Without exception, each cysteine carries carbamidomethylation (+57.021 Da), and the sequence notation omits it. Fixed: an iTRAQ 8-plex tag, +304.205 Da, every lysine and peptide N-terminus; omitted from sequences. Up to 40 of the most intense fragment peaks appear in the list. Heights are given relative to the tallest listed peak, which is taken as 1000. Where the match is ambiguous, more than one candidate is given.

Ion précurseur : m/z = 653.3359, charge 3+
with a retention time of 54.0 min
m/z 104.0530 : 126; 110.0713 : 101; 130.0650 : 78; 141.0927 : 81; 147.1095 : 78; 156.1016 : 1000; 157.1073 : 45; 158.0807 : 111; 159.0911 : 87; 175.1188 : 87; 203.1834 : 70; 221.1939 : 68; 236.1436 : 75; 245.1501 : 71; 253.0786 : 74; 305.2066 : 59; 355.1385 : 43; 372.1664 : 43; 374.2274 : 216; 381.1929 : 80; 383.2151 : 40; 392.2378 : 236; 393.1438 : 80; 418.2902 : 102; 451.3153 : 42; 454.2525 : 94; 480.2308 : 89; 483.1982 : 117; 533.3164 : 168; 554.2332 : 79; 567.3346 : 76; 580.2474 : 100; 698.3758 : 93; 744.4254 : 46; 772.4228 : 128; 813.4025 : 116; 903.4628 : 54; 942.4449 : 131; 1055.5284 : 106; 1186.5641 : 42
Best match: SPPWMLEDMLAHAR
Estimated probability: 99%
Other candidates: nothing close
Chemical formula: C80[13C]7H136N23[15N]O23S2
Matched intensity: 31%
Bonds covered: 9 of 13
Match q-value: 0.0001
Protein: Putative sphingomyelin phosphodiesterase isoform X2 (C7M84_017134, A0A423SLB5)
Position in protein: 222-235
Protein's organism: Penaeus vannamei
Cleavage: one end was not made by the enzyme
Order taken from the database: S1-W4, H12-A13
Fragment assignments:
ion	m/z
y1	175.1188
y3	383.2151
y4	454.2525
y5	567.3346
y6	698.3758
y7	813.4025
y8	942.4449
y9	1055.5284
y10	1186.5641
b4	772.4228
b5	903.4628
y1-H2O	157.1073
int(PPW)	381.1929
Imm-M	104.0530
Imm-H	110.0713
Imm-W	159.0911

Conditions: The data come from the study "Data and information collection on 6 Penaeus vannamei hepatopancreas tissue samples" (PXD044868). The sample analysed here came from Penaeus vannamei. Recorded for this sample: material: hepatopancreas; treatment: white spot syndrome virus infection; time: 12 h post infection. The protease here was trypsin. Instrument used: Q Exactive HF.